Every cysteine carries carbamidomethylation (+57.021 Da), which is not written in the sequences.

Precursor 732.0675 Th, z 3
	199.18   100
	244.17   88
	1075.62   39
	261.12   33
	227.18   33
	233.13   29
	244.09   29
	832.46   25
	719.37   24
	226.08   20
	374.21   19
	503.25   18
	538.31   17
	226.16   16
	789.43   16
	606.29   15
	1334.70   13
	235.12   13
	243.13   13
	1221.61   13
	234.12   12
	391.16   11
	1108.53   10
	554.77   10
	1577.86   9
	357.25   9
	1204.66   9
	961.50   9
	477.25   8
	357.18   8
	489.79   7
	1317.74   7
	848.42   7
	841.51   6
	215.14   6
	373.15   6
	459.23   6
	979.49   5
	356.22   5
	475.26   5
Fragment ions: {"244.17": "y2", "357.25": "y3", "841.51": "y7", "489.79": "y8++", "1075.62": "y9", "538.31": "y9++", "1204.66": "y10", "1317.74": "y11", "1577.86": "y13", "789.43": "y13++", "227.18": "b2", "356.22": "b3", "226.16": "y2-H2O", "199.18": "a2", "215.14": "int IE-CO", "226.08": "int EN-H2O", "233.13": "int PY-CO", "235.12": "int PH", "243.13": "int IE", "244.09": "int EN", "261.12": "int PY", "357.18": "int IEN", "373.15": "int ENF-H2O", "374.21": "int PYL", "391.16": "int ENF", "477.25": "int LEPH", "503.25": "int PYLE", "606.29": "int PHLEE", "719.37": "int PHLEEI"}
Leading candidate: LIENFPYLEPHLEEILPK
Estimated probability: 99%
Runners-up: -
Error: +3.9 ppm | Explained intensity: 84% | Bonds covered: 10 of 17 | Species: Caenorhabditis elegans | Neutral mass: 2193.181 Da | Order not shown by the fragments: N4-F5, P6-Y7, L12-I15, P17-K18

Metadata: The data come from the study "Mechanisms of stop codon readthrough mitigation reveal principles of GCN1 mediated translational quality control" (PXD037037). Species listed for the study: Caenorhabditis elegans and Homo sapiens. Protease: trypsin. Instrument: Q Exactive HF, HCD.